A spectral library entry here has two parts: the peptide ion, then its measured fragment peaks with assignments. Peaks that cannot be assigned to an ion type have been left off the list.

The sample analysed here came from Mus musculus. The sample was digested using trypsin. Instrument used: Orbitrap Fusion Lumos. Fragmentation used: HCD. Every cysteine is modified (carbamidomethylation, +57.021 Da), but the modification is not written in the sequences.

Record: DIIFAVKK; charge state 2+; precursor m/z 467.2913
[201.12]=999 (a2)
[705.47]=556 (y6)
[592.38]=421 (y5)
[229.12]=314 (b2)
[129.10]=205 (y1-H2O)
[275.21]=154 (y2)
[445.32]=132 (y4)
[120.08]=106 (F immonium)
[332.20]=100 (int. IFA)
[147.11]=80 (y1)
[353.24]=70 (y6++)
[342.20]=61 (b3)
[374.28]=61 (y3)
[228.17]=55 (int. VK)
[233.17]=51 (int. IF-CO)
[130.09]=50 (y1-NH3)
[431.26]=42 (int. IFAV)
[219.11]=41 (int. FA)
[261.16]=34 (int. IF)
[318.18]=30 (int. FAV)
[257.20]=20 (y2-H2O)
[191.12]=16 (int. FA-CO)
Chance of being right: 0.99

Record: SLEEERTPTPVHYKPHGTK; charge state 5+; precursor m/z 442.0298
[173.13]=999 (a2)
[129.10]=663 (y1-H2O)
[484.26]=502 (y8++)
[582.32]=278 (y10++)
[539.29]=260 (y5)
[830.45]=210 (y7)
[147.11]=209 (y1)
[136.08]=139 (Y immonium)
[475.75]=115 (y8-NH3++)
[201.12]=105 (b2)
[669.33]=95 (y17+++)
[967.51]=92 (y8)
[305.18]=91 (y3)
[667.39]=91 (y6)
[130.09]=78 (y1-NH3)
[388.88]=77 (y10+++ isotope)
[533.79]=75 (y9++)
[521.28]=71 (y5-H2O)
[626.32]=69 (y16+++)
[388.55]=61 (y10+++)
[323.18]=60 (y8+++)
[475.25]=50 (y8-H2O++)
[632.84]=45 (y11++)
[573.81]=43 (y10-NH3++)
[334.19]=42 (int. PVH)
Chance of being right: 0.99

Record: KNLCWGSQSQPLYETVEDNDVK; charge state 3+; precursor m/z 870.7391
[865.06]=999 (prec-NH3+++)
[818.38]=840 (y7)
[1421.68]=579 (y12)
[129.10]=558 (y1-H2O)
[1211.55]=537 (y10)
[919.44]=531 (y8)
[1286.60]=422 (b11)
[864.74]=406 (prec-H2O+++)
[846.38]=379 (b7)
[974.45]=364 (b8)
[136.08]=298 (Y immonium)
[719.32]=276 (y6)
[702.34]=250 (b5)
[590.27]=246 (y5)
[775.37]=230 (y13++)
Chance of being right: 0.99